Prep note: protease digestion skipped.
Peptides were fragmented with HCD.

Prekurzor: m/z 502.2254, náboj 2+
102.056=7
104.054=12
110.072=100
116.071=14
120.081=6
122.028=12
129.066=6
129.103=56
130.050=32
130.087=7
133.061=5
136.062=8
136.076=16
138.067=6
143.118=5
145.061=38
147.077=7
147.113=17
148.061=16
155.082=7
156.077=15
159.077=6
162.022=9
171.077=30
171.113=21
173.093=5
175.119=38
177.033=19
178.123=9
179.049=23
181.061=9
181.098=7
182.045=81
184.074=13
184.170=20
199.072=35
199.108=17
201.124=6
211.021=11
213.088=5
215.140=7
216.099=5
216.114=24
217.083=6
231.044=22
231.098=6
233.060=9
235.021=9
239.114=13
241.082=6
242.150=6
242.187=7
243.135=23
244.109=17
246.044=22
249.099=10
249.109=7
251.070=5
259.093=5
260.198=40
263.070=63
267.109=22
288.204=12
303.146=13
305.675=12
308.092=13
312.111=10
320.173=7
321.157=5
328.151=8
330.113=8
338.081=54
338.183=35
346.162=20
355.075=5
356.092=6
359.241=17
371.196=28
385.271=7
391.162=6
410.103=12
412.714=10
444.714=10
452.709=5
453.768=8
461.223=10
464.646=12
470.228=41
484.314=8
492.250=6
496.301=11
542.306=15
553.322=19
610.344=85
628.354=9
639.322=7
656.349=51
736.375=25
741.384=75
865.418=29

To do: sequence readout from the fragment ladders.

The precursor, m/z 502.2254 with charge state 2+, has neutral mass 1002.436 Da.

y-ion series, C-terminus onward, starting at 19.018 (water plus a proton):
y1 175.119: +156.101 = R
y2 288.204: +113.085 = L/I
y3 359.241: +71.037 = A
y4 496.301: +137.060 = H
y5 553.322: +57.021 = G
y6 610.344: +57.022 = G
y7 741.384: +131.040 = M
From the final y ion to the whole peptide (MH+): 262.06 = possibly D + M(+15.99) (order not shown)

What the steps support is [gap 262.06]MGGHALR; they leave the rest open. L is written for L/I.

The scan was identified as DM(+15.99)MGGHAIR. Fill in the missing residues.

262.06 Da is DM(+15.99), whose residues add up to 262.062.
Calculated mass 1002.438 Da; observed 1002.436 Da.

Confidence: 99%
What each peak is: 175.12 [y1+]; 288.20 [y2+]; 359.24 [y3+]; 496.30 [y4+]; 553.32 [y5+]; 610.34 [y6+]; 305.68 [y6++]; 741.38 [y7+]; 371.20 [y7++]; 444.71 [y8++]; 263.07 [b2+]; 412.71 [y8-CH4SO++]; 199.07 [b2-CH4SO+]; 330.11 [b3-CH4SO+]; 470.23 [precursor-CH4SO++]; 104.05 [imm(M)]; 110.07 [imm(H)]